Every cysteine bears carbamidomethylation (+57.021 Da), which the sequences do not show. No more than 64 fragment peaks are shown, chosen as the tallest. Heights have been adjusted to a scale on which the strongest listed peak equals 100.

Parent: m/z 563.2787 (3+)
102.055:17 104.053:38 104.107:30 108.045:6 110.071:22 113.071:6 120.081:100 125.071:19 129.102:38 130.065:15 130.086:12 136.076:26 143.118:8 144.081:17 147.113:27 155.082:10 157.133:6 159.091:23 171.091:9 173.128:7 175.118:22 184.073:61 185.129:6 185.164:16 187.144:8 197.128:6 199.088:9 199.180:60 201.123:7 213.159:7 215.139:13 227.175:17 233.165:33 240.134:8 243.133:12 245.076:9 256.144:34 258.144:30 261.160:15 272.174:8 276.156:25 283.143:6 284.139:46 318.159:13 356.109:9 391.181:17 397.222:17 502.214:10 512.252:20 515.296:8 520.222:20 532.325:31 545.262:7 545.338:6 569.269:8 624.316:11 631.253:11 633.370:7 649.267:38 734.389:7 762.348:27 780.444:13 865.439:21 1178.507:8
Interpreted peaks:
199.180 → a2
649.267 → y5
104.053 → imm. M
129.102 → y1-18
258.144 → y2-18
762.348 → y6
147.113 → y1
276.156 → y2
159.091 → imm. W
512.252 → int PWLD
520.222 → y4
391.181 → y3
397.222 → int LPW
102.055 → imm. E
227.175 → b2
130.086 → y1-17
631.253 → y5-18
502.214 → y4-18
1178.507 → y10
569.269 → int PWLDG
Call: LLPWLDGMLEEDEK
Posterior probability: 0.99
PTMs: none | Elemental formula: C76H118N16O25S | Calculated mass: 1686.8175 Da | Precursor mass error: -1.9 ppm | Matched intensity: 38% | Source protein: Fructose-bisphosphate aldolase (fba, P53444) | Position in protein: 118-131 | Taxon: Neurospora crassa

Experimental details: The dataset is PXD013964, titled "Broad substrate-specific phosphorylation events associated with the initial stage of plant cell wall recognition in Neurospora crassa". The sample analysed here came from Neurospora crassa. Conditions of this sample: strain: FGSC 2489; genotype: wild type; medium: Vogel's salts, pre-grown on 2% sucrose; treatment: glucomannodextrins; dose: 2 mM; time: 2 minute. Proteolysis was carried out with trypsin. Data were collected on Q Exactive.